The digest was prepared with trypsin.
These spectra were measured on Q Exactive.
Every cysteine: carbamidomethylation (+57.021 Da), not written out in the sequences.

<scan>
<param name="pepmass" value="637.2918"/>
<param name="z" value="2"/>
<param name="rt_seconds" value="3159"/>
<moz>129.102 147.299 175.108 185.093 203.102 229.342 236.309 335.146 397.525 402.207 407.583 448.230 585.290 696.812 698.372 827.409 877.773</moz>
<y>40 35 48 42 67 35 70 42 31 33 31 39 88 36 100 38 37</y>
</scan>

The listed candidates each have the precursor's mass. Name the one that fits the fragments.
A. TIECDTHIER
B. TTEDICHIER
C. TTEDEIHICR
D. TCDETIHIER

C, i.e. TTEDEIHICR. Tally of matched b and y ions: 0 for A, 2 for B, 6 for C and 0 for D.

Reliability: strong, 90%
Annotated peaks:
y5: 698.372
y4: 585.290
b2: 203.102
a2: 175.108
y2: 335.146
b2-H2O: 185.093
y3: 448.230
y6: 827.409